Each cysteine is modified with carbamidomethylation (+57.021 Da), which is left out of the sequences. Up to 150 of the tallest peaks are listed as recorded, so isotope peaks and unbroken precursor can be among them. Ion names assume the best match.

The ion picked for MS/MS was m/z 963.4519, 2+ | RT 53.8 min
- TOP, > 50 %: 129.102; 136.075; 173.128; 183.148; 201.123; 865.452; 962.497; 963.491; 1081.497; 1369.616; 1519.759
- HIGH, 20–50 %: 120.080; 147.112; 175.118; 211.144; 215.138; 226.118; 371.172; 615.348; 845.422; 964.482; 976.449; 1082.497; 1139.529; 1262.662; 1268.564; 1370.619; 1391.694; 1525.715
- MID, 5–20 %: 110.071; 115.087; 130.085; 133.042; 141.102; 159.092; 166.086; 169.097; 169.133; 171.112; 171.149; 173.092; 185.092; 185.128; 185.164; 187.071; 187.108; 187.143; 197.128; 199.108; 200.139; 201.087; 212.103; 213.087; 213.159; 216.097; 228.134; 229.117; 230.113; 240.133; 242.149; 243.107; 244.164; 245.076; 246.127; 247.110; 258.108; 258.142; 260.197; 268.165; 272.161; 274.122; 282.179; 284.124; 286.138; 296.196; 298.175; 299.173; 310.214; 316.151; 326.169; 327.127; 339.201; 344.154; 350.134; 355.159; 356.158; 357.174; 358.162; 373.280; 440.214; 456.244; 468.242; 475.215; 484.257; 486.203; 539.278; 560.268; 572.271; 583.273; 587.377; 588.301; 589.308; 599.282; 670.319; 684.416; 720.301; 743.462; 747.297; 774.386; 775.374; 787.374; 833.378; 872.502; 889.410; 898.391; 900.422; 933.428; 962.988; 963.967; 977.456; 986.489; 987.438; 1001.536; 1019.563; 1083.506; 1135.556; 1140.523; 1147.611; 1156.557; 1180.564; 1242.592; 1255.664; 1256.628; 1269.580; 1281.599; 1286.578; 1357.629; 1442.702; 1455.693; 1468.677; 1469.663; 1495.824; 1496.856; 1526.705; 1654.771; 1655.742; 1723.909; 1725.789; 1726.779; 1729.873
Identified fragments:
m/z 136.08: imm Y
m/z 159.09: imm W
m/z 173.13: a(2)
m/z 187.07: y(2)-H2O
m/z 201.12: b(2)
m/z 240.13: GVT-H2O internal
m/z 244.16: a(3)
m/z 258.11: AEG internal
m/z 258.14: GVT internal
m/z 272.16: b(3)
m/z 286.14: EGV internal
m/z 344.15: y(3)-NH3
m/z 357.17: VAEG internal
m/z 440.21: b(5)-H2O
m/z 475.22: y(4)
m/z 539.28: b(6)-H2O
m/z 588.30: y(5)
m/z 589.31: y(5) 13C
m/z 774.39: y(6)
m/z 787.37: b(8)
m/z 845.42: y(7)
m/z 976.45: y(8)
m/z 977.46: y(8) 13C
m/z 1081.50: b(10)
m/z 1082.50: b(10) 13C
m/z 1083.51: b(10) 13C2
m/z 1139.53: y(9)
m/z 1140.52: y(9) 13C
m/z 1268.56: y(10)
m/z 1369.62: y(11)
m/z 1370.62: y(11) 13C
m/z 1468.68: y(12)
m/z 1525.72: y(13)
m/z 1654.77: y(14)
m/z 1725.79: y(15)
m/z 1726.78: y(15) 13C
Assignment: TVAEGVTEYMAWLNRDA
Confidence: firm
Could also be: none
Modified residues: none
Monoisotopic mass: 1924.8989 Da
Precursor error: -5.0 ppm
Share of listed intensity explained: 30%
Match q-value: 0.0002
Stretches of unproven order: T1-V2, N14-A17

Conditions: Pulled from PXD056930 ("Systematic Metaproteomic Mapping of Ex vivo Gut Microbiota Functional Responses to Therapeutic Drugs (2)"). The study tests how 312 therapeutic compounds affect the metaproteomes of six ex vivo cultured human gut microbiota, looking at functional redundancy and antimicrobial resistance proteins. This deposit holds two label-free runs from the drug-screen plates. Sample details: organism: human gut metagenome; material: feces (ex vivo cultured gut microbiota). Digestion of the proteins employed trypsin. Recorded with HCD fragmentation (instrument: Orbitrap Exploris 480).